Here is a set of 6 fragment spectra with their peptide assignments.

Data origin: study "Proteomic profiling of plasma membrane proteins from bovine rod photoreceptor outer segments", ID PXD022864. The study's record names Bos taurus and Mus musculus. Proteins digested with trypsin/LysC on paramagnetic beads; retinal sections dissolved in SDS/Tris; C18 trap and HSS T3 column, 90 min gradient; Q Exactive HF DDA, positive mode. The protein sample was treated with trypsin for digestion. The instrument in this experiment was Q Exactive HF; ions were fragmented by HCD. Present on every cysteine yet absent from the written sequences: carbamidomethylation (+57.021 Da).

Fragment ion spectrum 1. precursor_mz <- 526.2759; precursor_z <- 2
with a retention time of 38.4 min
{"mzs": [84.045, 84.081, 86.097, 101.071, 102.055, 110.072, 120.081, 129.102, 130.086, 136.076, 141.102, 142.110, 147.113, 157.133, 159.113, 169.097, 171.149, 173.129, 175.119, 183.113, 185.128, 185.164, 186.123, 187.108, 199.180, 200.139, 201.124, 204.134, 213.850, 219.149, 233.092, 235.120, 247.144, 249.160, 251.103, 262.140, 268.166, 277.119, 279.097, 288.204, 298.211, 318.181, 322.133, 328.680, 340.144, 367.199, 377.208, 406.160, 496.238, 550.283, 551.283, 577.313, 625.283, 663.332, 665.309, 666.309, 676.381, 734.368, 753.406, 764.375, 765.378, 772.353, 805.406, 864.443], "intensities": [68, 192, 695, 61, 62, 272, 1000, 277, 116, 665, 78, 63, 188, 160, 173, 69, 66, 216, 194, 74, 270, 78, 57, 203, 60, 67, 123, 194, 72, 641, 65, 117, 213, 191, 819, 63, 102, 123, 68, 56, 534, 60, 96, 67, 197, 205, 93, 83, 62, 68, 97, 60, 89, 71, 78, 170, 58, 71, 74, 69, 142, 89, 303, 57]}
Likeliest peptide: FVAASYDIR[+10.0083]
Confidence in the match: high
PTMs: a heavy SILAC label on R9
Precursor mass error: -0.1 ppm
Source protein: Meckelin (Tmem67, Q8BR76)
What each peak is: Imm-L/I 86.10, Imm-F 120.08, Imm-Y 136.08, y1+ 185.13, a2+ 219.15, int(SY-H2O) 233.09, b2+ 247.14, int(SY) 251.10, int(YD) 279.10, y2+ 298.21, b3+ 318.18, y5+ 663.33, y6+ 734.37, y7+ 805.41

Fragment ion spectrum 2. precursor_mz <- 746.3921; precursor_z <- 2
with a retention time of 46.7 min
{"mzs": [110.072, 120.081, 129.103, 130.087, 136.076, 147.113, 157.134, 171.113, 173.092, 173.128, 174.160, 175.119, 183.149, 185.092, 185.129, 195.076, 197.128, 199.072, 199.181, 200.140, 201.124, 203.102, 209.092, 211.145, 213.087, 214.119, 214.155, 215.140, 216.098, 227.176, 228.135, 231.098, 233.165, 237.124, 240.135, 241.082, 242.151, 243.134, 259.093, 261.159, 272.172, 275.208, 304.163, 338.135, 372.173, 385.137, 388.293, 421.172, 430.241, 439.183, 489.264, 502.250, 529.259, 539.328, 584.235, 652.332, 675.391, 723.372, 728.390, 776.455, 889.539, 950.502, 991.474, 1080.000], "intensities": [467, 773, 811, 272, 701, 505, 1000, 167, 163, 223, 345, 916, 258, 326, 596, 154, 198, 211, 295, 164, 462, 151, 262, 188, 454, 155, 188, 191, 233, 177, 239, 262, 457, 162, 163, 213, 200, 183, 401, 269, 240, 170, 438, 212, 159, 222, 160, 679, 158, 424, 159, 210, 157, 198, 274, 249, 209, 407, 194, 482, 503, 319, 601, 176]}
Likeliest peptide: AIEEVNLAYENVK
Confidence in the match: fairly high
PTMs: none
Precursor mass error: +5.3 ppm
What each peak is: y1-H2O+ 129.10, y1-NH3+ 130.09, Imm-Y 136.08, y1+ 147.11, a2+ 157.13, b2+ 185.13, y4+ 489.26, y5+ 652.33, y6+ 723.37, y8+ 950.50

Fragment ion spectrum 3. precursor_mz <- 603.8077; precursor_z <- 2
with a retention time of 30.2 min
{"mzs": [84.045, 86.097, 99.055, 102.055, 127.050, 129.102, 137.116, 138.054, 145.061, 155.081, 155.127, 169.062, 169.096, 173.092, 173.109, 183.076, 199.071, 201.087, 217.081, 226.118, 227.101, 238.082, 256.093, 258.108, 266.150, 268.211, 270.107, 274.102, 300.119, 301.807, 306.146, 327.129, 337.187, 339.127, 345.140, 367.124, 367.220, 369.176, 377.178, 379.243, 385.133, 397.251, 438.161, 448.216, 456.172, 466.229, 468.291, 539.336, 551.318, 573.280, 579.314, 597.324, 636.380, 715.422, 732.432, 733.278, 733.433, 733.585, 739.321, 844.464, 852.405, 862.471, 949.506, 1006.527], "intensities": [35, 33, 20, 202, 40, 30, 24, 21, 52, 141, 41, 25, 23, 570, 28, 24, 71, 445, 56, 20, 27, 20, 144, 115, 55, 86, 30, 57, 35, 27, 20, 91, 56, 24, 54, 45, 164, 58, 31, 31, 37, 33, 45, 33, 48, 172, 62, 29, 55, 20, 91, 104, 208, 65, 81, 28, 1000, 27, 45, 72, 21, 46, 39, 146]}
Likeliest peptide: AEGSEPPAAELK[+8.0142]
Confidence in the match: high
PTMs: a heavy SILAC label on K12
Precursor mass error: -0.9 ppm
Source protein: Transmembrane protein 237 (Tmem237, Q3V0J1)
What each peak is: Imm-E-H2O 84.05, Imm-L/I 86.10, Imm-E 102.06, int(GS-H2O) 127.05, y1-H2O+ 137.12, int(GS) 145.06, y1+ 155.13, int(PA) 169.10, a2+ 173.09, b2-H2O+ 183.08, int(SE-H2O) 199.07, b2+ 201.09, int(SE) 217.08, int(EP) 227.10, int(EGS-H2O) 256.09, b3+ 258.11, int(PPA) 266.15, y2+ 268.21, int(EGS) 274.10, b4-H2O+ 327.13, int(PPAA) 337.19, b4+ 345.14, y7++ 367.22, int(PAAE) 369.18, y3-H2O+ 379.24, y3+ 397.25, b5-H2O+ 456.17, int(PPAAE) 466.23, y4+ 468.29, int(PPAAEL) 579.31, y6+ 636.38, y7-H2O+ 715.42, y7+ 733.43, b8+ 739.32, y8-H2O+ 844.46, y8+ 862.47, y9+ 949.51, y10+ 1006.53

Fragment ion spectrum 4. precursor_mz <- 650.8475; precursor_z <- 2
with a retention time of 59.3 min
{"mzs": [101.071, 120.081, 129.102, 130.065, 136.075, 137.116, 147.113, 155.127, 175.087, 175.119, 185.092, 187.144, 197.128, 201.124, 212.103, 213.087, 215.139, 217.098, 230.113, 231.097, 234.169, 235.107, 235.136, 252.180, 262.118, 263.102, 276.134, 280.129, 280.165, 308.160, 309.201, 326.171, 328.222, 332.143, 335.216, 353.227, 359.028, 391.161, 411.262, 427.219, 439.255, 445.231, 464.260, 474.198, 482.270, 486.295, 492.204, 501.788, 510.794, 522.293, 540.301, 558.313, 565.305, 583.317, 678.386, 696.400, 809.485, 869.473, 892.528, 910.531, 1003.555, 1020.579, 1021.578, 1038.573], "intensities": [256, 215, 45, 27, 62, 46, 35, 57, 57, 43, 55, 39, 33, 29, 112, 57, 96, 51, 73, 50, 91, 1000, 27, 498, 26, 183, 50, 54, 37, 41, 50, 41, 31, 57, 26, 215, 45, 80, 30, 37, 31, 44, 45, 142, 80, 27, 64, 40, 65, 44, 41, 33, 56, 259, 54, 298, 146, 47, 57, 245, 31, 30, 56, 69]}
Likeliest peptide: DFQTLLTETPK[+8.0142]
Confidence in the match: high
PTMs: a heavy SILAC label on K11
Precursor mass error: +0.2 ppm
Source protein: Prominin-1 (Prom1, O54990)
What each peak is: Imm-Q 101.07, Imm-F 120.08, y1-H2O+ 137.12, y1+ 155.13, int(TL-CO) 187.14, int(TL-H2O) 197.13, int(QT-H2O) 212.10, int(TE-H2O) 213.09, int(TL) 215.14, int(QT) 230.11, int(TE) 231.10, y2-H2O+ 234.17, a2+ 235.11, y2+ 252.18, b2+ 263.10, int(FQ) 276.13, int(TLL) 328.22, int(TET) 332.14, y3-H2O+ 335.22, y3+ 353.23, b3+ 391.16, int(LTET) 445.23, y4-H2O+ 464.26, b4-H2O+ 474.20, y4+ 482.27, b4+ 492.20, y9-H2O++ 510.79, y5-H2O+ 565.31, y5+ 583.32, y6-H2O+ 678.39, y6+ 696.40, y7+ 809.49, y8-H2O+ 892.53, y8+ 910.53, y9-H2O+ 1020.58

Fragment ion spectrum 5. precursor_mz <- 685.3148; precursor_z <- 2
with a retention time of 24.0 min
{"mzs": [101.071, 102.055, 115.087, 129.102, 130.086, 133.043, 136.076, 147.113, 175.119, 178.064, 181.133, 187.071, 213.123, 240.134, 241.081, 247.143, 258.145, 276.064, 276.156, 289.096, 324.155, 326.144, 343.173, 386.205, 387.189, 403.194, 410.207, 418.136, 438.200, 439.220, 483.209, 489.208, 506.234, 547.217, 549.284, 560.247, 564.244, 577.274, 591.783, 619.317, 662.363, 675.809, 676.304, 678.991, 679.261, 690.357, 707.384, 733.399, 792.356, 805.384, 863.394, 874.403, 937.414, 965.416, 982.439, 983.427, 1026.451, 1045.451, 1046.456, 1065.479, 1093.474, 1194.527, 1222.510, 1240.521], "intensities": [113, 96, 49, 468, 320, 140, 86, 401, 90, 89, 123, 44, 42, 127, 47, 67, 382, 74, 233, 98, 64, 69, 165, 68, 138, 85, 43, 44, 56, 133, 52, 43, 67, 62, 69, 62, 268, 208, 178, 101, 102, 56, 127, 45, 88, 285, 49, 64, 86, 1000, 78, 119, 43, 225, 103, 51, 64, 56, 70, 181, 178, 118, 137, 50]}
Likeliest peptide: ADRYALDCQEK selected as M+1
Confidence in the match: high
PTMs: only the fixed ones
Source protein: Regulator of G-protein signaling 9 (Rgs9, O54828)
What each peak is: Imm-Q 101.07, Imm-E 102.06, y1-H2O+ 129.10, y1-NH3+ 130.09, Imm-C(cam) 133.04, Imm-Y 136.08, y1+ 147.11, b2+ 187.07, y2-H2O+ 258.15, int(DC) 276.06, y2+ 276.16, int(CQ) 289.10, b3-NH3+ 326.14, b3+ 343.17, y3-H2O+ 386.21, y3-NH3+ 387.19, b7++ 403.19, int(CQE) 418.14, b8++ 483.21, b4-NH3+ 489.21, b4+ 506.23, y4-NH3+ 547.22, b5-NH3+ 560.25, y4+ 564.24, b5+ 577.27, y9++ 591.78, a6+ 662.36, precursor-H2O++ 675.81, precursor-NH3++ 676.30, b6+ 690.36, y6+ 792.36, b7+ 805.38, y7+ 863.39, a8+ 937.41, b8+ 965.42, y8+ 1026.45, a9+ 1065.48, b9+ 1093.47, a10+ 1194.53, b10+ 1222.51

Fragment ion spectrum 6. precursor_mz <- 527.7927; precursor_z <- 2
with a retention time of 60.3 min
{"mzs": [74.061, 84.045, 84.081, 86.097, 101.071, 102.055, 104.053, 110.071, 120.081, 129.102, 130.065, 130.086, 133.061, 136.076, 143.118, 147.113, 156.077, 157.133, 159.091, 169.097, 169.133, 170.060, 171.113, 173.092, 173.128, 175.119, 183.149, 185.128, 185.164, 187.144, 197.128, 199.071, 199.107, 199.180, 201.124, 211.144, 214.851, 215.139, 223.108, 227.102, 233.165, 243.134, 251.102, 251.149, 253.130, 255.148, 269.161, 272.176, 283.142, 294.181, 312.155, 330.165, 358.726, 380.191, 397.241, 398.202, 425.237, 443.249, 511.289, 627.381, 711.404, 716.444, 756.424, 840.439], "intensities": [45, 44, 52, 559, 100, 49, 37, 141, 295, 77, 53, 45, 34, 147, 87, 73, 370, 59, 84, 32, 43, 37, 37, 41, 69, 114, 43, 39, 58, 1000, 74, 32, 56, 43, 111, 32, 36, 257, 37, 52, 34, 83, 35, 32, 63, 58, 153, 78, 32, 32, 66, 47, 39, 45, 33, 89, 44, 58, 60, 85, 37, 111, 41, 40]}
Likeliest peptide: TLESLIELH
Confidence in the match: high
PTMs: none
Precursor mass error: +0.2 ppm
What each peak is: a1+ 74.06, Imm-E-H2O 84.05, Imm-L/I 86.10, Imm-E 102.06, Imm-H 110.07, y1+ 156.08, int(SL-CO) 173.13, a2+ 187.14, b2-H2O+ 197.13, int(SL) 201.12, b2+ 215.14, int(LE) 243.13, y2-H2O+ 251.15, y2+ 269.16, int(LES-H2O) 312.16, int(LES) 330.17, y3-H2O+ 380.19, y3+ 398.20, int(LESL) 443.25, y4+ 511.29, y6+ 711.40, y7+ 840.44